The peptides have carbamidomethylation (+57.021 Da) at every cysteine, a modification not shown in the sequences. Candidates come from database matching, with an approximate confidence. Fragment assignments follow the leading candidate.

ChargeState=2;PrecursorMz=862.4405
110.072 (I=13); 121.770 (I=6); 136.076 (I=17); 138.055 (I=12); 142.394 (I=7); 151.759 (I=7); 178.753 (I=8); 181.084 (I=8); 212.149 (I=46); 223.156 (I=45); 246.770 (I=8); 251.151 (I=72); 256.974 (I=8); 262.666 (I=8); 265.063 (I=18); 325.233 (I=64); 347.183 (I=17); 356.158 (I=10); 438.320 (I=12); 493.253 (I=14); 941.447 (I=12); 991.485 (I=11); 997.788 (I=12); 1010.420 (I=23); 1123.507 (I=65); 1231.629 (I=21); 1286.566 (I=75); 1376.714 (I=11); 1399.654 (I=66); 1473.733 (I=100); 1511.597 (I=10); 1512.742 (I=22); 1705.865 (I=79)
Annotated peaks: 212.149 -> y(2) +GK[Label:13C(6)15N(2)]; 325.233 -> y(3) +L; 438.320 -> y(4) +L; 1231.629 -> y(11); 1473.733 -> y(13) +NQ; 251.151 -> b(2) +HL; 493.253 -> b(4) +NQ; 1010.420 -> b(9); 1123.507 -> b(10) +I; 1286.566 -> b(11) +Y; 1399.654 -> b(12) +L; 1512.742 -> b(13) +L; 347.183 -> b(3)-H2O; 223.156 -> a(2); 110.072 -> imm. H; 136.076 -> imm. Y
Ranking:
1. HLNQGTDEDIYLLGK[Label:13C(6)15N(2)] [99%]
Chemical formula: C69[13C]6H118N18[15N]2O26; Precursor mass error: -0.2 ppm; Explained intensity: 74%; Backbone bonds with an ion: 7 of 14; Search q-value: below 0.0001; Protein match: Beta-galactoside alpha-2,6-sialyltransferase 1 (ST6GAL1, P15907); Taxon: Homo sapiens; Observed mass: 1722.866 Da; Order not shown by the fragments: H1-L2, N3-Q4, G5-D9, G14-K15

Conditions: This one is from Homo sapiens. Conditions of this sample: strain: Jurkat T cells with heavy-labelled Raji B cells; material: PD-1-OST affinity-purified complexes from cell lysate; extract: Strep-Tactin affinity purification. The digestion used trypsin. Instrument = Orbitrap Fusion Lumos. Fragment m/z values are singly charged equivalents where a charge could be assigned, and as recorded otherwise.